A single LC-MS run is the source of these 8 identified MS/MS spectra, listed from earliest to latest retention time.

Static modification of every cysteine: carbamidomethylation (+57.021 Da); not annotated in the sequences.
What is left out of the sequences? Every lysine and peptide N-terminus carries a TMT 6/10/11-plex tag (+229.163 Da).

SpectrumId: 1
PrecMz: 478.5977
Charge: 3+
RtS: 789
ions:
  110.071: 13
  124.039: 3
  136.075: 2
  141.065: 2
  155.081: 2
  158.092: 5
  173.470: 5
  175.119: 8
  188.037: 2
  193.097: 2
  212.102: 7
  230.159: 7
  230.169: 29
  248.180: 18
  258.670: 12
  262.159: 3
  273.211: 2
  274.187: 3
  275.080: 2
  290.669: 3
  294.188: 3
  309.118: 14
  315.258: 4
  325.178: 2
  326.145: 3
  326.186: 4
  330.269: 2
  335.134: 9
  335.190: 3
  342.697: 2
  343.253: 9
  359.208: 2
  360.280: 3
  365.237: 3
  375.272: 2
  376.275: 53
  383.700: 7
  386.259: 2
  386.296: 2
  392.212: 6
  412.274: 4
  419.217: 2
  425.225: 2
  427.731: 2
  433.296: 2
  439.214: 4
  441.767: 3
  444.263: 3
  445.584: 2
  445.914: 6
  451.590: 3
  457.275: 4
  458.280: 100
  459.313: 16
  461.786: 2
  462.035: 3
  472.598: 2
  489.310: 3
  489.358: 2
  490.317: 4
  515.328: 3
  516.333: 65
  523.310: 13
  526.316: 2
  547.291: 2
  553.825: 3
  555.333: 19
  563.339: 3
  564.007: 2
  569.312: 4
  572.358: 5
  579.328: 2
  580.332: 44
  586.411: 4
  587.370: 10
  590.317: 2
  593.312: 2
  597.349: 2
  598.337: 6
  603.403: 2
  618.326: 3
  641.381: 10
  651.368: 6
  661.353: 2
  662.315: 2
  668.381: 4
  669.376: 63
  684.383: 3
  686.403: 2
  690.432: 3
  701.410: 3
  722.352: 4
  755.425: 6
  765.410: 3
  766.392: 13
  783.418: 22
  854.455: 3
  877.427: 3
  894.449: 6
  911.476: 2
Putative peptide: LDPNNAGM(ox)K
Confidence in the match: 0.99
Mass error: -2.6 ppm
Cleavages seen: 8 of 8
Protein match: Putative heat shock protein (CTHT_0055270, G0SBY8)
Annotation:
212.102	PN internal
230.159	y2-CH4SO 2+
230.169	tag ion
258.670	y3-CH4SO 2+
262.159	y2 2+
290.669	y3 2+
294.188	y4-CH4SO 2+
315.258	a1
326.145	PNN internal
326.186	y4 2+
343.253	b1
376.275	y1
458.280	b2
459.313	y2-CH4SO
472.598	precursor-H2O 3+
516.333	y3-CH4SO
523.310	y2
555.333	b3
580.332	y3
587.370	y4-CH4SO
641.381	a4
651.368	y4
669.376	b4
701.410	y5-CH4SO
755.425	a5
765.410	y5
766.392	b5-NH3
783.418	b5
854.455	b6
894.449	b7-NH3
911.476	b7

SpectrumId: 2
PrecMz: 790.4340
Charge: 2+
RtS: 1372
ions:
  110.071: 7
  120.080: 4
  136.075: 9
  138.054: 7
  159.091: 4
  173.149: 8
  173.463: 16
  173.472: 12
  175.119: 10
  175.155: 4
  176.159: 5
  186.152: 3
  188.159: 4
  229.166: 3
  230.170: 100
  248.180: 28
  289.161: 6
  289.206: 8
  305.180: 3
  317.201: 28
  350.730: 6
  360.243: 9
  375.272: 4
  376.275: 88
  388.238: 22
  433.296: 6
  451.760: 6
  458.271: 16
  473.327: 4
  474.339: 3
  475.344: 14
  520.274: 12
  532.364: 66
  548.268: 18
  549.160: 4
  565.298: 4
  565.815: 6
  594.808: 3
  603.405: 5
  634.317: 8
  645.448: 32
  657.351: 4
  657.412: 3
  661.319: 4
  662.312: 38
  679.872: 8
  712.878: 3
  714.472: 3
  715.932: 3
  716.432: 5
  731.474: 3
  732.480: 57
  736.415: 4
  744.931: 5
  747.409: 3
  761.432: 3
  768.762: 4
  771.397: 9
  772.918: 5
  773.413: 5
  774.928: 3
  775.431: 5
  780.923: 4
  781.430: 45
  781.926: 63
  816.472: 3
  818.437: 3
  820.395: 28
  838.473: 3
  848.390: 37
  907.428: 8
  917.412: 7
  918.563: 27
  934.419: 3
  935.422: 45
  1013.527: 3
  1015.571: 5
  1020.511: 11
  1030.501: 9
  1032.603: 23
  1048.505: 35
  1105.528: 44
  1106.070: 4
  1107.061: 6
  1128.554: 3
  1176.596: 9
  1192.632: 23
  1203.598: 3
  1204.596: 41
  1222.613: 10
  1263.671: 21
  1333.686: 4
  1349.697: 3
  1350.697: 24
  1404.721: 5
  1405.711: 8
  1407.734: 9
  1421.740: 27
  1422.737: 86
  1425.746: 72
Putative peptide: SACNWSLGVK
Confidence in the match: 0.99
Mass error: -3.8 ppm
Cleavages seen: 9 of 9
Protein match: Phospholipase (CTHT_0038480, G0S8L2)
Annotation:
159.091	immonium W
230.170	tag ion
289.206	a1
317.201	b1
360.243	a2
376.275	y1
388.238	b2
475.344	y2
520.274	a3
532.364	y3
548.268	b3
634.317	a4
645.448	y4
662.312	b4
714.472	y5-H2O
732.480	y5
781.430	precursor-H2O 2+
781.926	precursor-NH3 2+
820.395	a5
848.390	b5
907.428	a6
917.412	b6-H2O
918.563	y6
935.422	b6
1015.571	y7-NH3
1020.511	a7
1030.501	b7-H2O
1032.603	y7
1048.505	b7
1105.528	b8
1176.596	a9
1192.632	y8
1204.596	b9
1263.671	y9

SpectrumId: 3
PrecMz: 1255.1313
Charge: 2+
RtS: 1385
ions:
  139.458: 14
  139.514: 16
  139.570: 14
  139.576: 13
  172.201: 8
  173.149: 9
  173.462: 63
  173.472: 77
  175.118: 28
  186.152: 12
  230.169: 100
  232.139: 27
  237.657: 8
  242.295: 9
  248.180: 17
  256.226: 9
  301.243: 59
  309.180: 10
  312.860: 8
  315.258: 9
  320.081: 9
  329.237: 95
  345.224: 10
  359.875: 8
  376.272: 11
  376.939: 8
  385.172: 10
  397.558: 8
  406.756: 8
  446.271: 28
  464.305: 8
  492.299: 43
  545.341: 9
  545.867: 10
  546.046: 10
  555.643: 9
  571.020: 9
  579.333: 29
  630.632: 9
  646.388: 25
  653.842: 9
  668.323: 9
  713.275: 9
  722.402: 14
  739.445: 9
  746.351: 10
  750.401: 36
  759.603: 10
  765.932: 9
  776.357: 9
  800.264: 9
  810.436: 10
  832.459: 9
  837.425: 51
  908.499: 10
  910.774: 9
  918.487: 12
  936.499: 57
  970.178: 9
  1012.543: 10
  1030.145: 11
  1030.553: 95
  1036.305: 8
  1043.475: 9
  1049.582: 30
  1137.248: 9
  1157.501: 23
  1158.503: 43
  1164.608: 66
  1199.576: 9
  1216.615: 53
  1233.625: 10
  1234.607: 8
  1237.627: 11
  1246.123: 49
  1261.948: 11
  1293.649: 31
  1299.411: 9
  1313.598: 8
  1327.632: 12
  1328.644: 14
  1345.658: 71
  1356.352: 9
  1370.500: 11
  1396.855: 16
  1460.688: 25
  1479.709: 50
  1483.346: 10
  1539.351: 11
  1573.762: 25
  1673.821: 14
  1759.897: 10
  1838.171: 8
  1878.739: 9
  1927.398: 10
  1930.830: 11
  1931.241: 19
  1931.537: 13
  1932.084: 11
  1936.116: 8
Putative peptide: VYSGNSVLDEGEPTGETVTIGR
Confidence in the match: 0.99
Mass error: -2.6 ppm
Cleavages seen: 17 of 21
Protein match: Fumarylacetoacetase-like C-terminal domain-containing protein (CTHT_0034080, G0S640)
Annotation:
175.118	y1
230.169	tag ion
232.139	y2
301.243	a1
329.237	b1
345.224	y3
385.172	GEPT internal
446.271	y4
464.305	a2
492.299	b2
545.341	y5
579.333	b3
646.388	y6
722.402	a5
750.401	b5
832.459	y8
837.425	b6
908.499	a7
918.487	b7-H2O
936.499	b7
1012.543	y10-H2O
1030.553	y10
1049.582	b8
1164.608	b9
1199.576	y12-NH3
1216.615	y12
1246.123	precursor-H2O 2+
1293.649	b10
1327.632	y13-H2O
1328.644	y13-NH3
1345.658	y13
1460.688	y14
1479.709	b12
1573.762	y15

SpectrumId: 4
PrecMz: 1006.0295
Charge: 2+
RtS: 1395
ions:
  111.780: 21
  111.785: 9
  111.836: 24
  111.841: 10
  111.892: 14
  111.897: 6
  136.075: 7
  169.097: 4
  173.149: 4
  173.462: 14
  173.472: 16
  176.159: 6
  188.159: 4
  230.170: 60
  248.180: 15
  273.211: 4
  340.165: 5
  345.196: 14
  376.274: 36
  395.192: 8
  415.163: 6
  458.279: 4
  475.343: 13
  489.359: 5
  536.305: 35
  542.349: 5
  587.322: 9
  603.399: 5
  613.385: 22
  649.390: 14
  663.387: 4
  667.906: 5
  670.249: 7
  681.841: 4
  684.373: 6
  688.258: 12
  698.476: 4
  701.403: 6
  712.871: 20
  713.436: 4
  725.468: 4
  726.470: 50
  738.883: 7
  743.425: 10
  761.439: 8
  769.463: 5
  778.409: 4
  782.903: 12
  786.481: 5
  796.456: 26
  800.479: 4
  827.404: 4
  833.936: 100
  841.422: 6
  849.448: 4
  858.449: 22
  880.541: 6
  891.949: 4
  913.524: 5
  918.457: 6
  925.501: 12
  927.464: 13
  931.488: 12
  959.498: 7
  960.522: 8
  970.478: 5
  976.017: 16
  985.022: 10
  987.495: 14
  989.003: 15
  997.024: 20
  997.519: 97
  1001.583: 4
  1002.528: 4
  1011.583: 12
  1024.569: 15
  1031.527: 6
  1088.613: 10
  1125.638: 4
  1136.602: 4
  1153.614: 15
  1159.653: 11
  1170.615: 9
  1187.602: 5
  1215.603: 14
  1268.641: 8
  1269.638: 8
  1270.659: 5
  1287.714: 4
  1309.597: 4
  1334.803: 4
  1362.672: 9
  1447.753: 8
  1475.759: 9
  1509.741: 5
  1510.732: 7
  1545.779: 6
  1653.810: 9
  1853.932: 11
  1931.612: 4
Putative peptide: DIERDEVEFICK
Confidence in the match: 0.99
Mass error: -2.6 ppm
Cleavages seen: 11 of 11
Protein match: T-complex protein 1 subunit delta (CTHT_0054460, G0SBR0)
Annotation:
230.170	tag ion
345.196	b1
376.274	y1
458.279	b2
536.305	y2
587.322	b3
649.390	y3
681.841	b9 2+
712.871	y9 2+
743.425	b4
796.456	y4
833.936	y11 2+
841.422	b5-NH3
858.449	b5
925.501	y5
959.498	a6
970.478	b6-NH3
987.495	b6
997.024	precursor-H2O 2+
997.519	precursor-NH3 2+
1024.569	y6
1153.614	y7
1187.602	a8
1215.603	b8
1268.641	y8
1269.638	y8 isotope
1362.672	b9
1447.753	a10
1475.759	b10

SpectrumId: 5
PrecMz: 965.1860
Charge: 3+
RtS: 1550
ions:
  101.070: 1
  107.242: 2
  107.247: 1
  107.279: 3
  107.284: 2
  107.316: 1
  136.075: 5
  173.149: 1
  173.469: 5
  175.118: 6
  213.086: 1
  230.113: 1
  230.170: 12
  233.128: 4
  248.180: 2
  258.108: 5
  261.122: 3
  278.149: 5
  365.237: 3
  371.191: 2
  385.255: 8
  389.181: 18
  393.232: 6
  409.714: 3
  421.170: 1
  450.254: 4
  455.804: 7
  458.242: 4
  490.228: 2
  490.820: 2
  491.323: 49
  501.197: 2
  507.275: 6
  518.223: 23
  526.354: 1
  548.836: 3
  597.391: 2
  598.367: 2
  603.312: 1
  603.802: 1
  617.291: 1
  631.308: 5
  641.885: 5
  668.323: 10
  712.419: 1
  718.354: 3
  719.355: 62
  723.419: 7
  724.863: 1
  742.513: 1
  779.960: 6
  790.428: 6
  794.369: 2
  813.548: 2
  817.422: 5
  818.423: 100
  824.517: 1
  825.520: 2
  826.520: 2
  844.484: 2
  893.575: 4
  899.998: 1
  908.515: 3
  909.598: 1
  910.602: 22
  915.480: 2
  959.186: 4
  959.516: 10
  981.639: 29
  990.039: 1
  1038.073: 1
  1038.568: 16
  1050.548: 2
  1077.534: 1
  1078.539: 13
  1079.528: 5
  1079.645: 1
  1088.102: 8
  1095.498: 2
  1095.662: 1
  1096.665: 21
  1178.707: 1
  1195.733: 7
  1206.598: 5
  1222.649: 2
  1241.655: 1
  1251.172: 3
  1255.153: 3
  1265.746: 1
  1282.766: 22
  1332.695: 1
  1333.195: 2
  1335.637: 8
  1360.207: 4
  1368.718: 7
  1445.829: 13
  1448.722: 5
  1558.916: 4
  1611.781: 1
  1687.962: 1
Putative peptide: YGGPDVPYQELYSVDAPAKPIR
Confidence in the match: 0.99
Mass error: -2.3 ppm
Cleavages seen: 19 of 21
Protein match: Probable dipeptidyl-aminopeptidase B (CTHT_0021920, G0S3Y9)
Annotation:
101.070	immonium Q
136.075	immonium Y
175.118	y1
213.086	PD internal
230.113	QE-CO internal
230.170	tag ion
233.128	PY-CO internal
258.108	QE internal
261.122	PY internal
365.237	a1
371.191	QEL internal
385.255	y3
389.181	PYQ internal
393.232	b1
421.170	YQE internal
450.254	b2
455.804	y6 2+
491.323	y7 2+
507.275	b3
518.223	PYQE internal
526.354	PAK internal
548.836	y8 2+
597.391	APAK internal
598.367	y9 2+
631.308	PYQEL internal
641.885	y10 2+
719.355	b5
723.419	y11 2+
742.513	y4
779.960	y12 2+
790.428	a6
794.369	PYQELY internal
813.548	y5
818.423	b6
844.484	y13 2+
893.575	y6-NH3
899.998	y14-NH3 2+
908.515	y14 2+
910.602	y6
915.480	b7
959.186	precursor-H2O 3+
959.516	precursor-NH3 3+
981.639	y7
990.039	y15 2+
1038.568	y16 2+
1050.548	a8
1078.539	b8
1079.645	y8-NH3
1088.102	y17 2+
1096.665	y8
1178.707	y9-NH3
1195.733	y9
1206.598	b9
1222.649	y20 2+
1251.172	y21 2+
1255.153	b19 2+
1265.746	y10-NH3
1282.766	y10
1335.637	b10
1445.829	y11
1448.722	b11
1558.916	y12
1611.781	b12
1687.962	y13

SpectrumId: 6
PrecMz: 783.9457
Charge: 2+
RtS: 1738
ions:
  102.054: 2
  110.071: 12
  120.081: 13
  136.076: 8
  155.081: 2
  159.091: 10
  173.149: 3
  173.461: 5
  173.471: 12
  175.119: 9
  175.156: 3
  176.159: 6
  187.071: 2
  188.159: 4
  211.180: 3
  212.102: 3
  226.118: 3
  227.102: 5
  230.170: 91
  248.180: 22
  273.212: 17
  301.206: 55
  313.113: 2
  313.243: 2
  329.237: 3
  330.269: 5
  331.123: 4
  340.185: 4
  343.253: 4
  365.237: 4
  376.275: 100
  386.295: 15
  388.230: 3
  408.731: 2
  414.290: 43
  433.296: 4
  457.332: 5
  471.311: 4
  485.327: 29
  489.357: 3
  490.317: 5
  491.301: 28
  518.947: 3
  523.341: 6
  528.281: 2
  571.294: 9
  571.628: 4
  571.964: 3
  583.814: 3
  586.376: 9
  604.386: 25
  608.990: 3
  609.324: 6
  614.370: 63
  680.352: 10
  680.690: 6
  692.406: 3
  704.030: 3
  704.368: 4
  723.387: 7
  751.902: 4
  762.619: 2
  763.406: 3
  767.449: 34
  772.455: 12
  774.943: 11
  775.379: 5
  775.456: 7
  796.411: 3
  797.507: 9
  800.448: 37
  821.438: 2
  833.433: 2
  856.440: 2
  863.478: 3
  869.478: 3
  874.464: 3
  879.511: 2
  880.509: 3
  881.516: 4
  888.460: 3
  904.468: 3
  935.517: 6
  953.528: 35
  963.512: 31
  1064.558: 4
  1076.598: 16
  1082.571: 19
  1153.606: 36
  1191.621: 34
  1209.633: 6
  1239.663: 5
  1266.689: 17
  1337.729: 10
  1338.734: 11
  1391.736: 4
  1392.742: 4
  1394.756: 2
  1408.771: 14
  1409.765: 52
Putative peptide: AIAEWYIDK
Confidence in the match: 0.99
Mass error: -5.8 ppm
Cleavages seen: 8 of 8
Protein match: Glutaminase-like protein (CTHT_0062180, G0SE26)
Annotation:
102.054	immonium E
136.076	immonium Y
159.091	immonium W
230.170	tag ion
273.212	a1
301.206	b1
376.275	y1
386.295	a2
414.290	b2
457.332	a3
485.327	b3
491.301	y2
586.376	y3-H2O
604.386	y3
614.370	b4
767.449	y4
772.455	a5
774.943	precursor-H2O 2+
800.448	b5
935.517	y5-H2O
953.528	y5
963.512	b6
1064.558	y6-H2O
1076.598	b7
1082.571	y6
1153.606	y7
1191.621	b8
1266.689	y8

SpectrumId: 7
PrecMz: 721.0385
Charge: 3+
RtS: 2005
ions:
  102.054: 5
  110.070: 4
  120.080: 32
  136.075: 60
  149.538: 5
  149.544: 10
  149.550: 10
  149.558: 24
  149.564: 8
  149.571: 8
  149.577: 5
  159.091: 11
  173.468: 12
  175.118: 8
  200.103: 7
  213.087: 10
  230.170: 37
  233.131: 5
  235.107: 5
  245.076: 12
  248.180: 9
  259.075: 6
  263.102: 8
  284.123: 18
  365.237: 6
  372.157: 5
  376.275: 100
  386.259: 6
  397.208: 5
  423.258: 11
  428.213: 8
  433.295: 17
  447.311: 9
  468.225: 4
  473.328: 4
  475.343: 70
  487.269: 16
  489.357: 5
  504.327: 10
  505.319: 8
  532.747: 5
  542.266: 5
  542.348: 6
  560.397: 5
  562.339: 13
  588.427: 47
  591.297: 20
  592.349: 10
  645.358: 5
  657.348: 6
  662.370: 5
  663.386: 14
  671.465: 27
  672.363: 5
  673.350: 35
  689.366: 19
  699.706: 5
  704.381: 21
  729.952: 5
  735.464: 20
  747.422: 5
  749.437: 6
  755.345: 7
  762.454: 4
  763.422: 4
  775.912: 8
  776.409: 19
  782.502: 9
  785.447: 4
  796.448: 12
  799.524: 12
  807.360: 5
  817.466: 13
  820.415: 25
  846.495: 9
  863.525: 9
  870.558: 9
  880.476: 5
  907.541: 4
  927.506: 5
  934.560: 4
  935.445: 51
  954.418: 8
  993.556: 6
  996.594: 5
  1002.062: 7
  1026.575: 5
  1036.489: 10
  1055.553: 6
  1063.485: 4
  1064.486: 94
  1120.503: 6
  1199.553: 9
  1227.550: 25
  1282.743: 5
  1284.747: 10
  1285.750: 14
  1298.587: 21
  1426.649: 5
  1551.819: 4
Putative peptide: AGEWFDEYAQM(ox)LVK
Confidence in the match: 0.99
Mass error: -1.4 ppm
Cleavages seen: 11 of 13
Protein match: Glucanase (CTHT_0042000, G0SAE6)
Annotation:
102.054	immonium E
120.080	immonium F
136.075	immonium Y
159.091	immonium W
200.103	AQ internal
230.170	tag ion
235.107	YA internal
245.076	DE internal
263.102	FD internal
376.275	y1
475.343	y2
487.269	b3
588.427	y3
645.358	a4
671.465	y4-CH4SO
673.350	b4
699.706	precursor-CH4SO 3+
735.464	y4
799.524	y5-CH4SO
820.415	b5
846.495	y5-NH3
863.525	y5
870.558	y6-CH4SO
934.560	y6
935.445	b6
1036.489	a7
1064.486	b7
1199.553	a8
1227.550	b8
1298.587	b9
1426.649	b10
Looks chimeric with: GVFEAFLAK/2 at m/z 720.44, with b2 386.259, y2 447.311, y3 560.397, b4 662.370, b6 880.476, y6 907.541, b7 993.556

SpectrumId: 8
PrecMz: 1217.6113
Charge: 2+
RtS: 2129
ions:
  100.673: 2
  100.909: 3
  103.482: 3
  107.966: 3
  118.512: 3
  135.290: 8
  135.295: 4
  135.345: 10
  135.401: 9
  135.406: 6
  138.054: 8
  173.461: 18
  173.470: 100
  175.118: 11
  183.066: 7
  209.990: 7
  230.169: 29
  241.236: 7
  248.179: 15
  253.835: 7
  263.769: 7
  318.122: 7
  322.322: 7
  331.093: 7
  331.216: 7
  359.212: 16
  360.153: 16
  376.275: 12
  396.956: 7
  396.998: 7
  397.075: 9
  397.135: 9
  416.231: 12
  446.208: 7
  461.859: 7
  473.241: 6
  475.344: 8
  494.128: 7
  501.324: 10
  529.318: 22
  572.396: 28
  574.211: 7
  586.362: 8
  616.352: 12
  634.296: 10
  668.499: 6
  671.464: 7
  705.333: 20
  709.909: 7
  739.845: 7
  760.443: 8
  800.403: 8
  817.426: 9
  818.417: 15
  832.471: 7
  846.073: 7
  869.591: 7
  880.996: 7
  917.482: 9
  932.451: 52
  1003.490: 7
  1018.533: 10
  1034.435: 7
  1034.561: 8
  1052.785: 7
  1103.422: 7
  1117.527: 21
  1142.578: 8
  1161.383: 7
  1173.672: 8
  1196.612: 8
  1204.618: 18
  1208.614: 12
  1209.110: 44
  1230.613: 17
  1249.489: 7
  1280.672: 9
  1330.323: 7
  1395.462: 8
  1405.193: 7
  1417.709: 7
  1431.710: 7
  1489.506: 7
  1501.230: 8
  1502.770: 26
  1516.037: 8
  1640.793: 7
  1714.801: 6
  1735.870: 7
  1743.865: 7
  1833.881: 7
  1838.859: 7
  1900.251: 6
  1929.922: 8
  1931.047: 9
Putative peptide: EGLSSNDANIWTVLAGELCR
Confidence in the match: 0.99
Mass error: -3.3 ppm
Cleavages seen: 15 of 19
Protein match: Acyl-coenzyme A diphosphatase SCS3 (SCS3, G0S3N1)
Annotation:
175.118	y1
230.169	tag ion
318.122	y2-NH3
331.216	a1
359.212	b1
416.231	b2
501.324	a3
529.318	b3
616.352	b4
634.296	y5
705.333	y6
800.403	b6-NH3
817.426	b6
818.417	y7
917.482	y8
932.451	b7
1003.490	b8
1018.533	y9
1117.527	b9
1204.618	y10
1208.614	precursor-H2O 2+
1209.110	precursor-NH3 2+
1230.613	b10
1502.770	y13
1714.801	y15-NH3

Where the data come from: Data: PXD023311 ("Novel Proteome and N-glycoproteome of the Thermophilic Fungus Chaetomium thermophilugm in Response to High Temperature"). The sample derives from Thermochaetoides thermophila. Recorded for this sample: strain: CGMCC 3.17990; material: mycelium; medium: CCM medium; time: 3 days growth; temperature: 30, 50 and 55 °C mixed in one TMT set; fraction: 5. The protease here was trypsin. The mass spectrometer used was Q Exactive Plus, with HCD as the fragmentation method.